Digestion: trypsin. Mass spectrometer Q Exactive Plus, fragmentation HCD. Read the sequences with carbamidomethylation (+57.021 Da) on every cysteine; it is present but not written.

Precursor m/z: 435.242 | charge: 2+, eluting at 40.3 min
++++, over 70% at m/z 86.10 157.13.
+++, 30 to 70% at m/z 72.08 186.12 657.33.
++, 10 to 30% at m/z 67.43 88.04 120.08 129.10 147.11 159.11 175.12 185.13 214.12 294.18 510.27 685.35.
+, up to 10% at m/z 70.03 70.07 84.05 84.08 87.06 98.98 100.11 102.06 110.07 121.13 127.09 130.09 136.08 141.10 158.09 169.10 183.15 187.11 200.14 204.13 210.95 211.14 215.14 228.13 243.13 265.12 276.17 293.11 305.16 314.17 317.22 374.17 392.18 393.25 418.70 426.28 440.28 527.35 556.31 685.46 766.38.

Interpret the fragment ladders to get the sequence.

Taking the precursor at m/z 435.242 with its charge of 2+, we get a neutral mass of 868.469 Da.

y-ion ladder, read starting at the C-terminus, from H2O plus a proton (19.018):
y1 147.11: +128.09 = K
y2 294.18: +147.07 = F
y3 393.25: +99.07 = V
y4 556.31: +163.06 = Y
y5 685.35: +129.04 = E
The gap from the last y ion to the whole peptide (MH+) is 184.13, which corresponds to a gap that could be A + L/I

Starting from a proton (1.007), the b series reads from the N-terminus:
b2 185.13: +184.12 = a gap that could be A + L/I
b3 314.17: +129.04 = E

Reading, N- to C-terminus: [184.12 Da]EYVFK (unresolved stretches are given as masses).

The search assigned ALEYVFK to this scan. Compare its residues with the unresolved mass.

Gap 184.12 -> AL (184.121)
The whole peptide comes to 868.469 Da, against 868.469 measured.

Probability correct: 99%
Assigned peaks:
  147.11 y1
  294.18 y2
  393.25 y3
  556.31 y4
  685.35 y5
  185.13 b2
  314.17 b3
  129.10 y1-H2O
  130.09 y1-NH3
  276.17 y2-H2O
  157.13 a2
  215.14 internal-LE-CO
  243.13 internal-LE
  265.12 internal-EY-CO
  293.11 internal-EY
  392.18 internal-EYV
  72.08 imm V
  84.05 imm E-H2O
  84.08 imm K-NH3
  86.10 imm L/I
  102.06 imm E
  120.08 imm F
  136.08 imm Y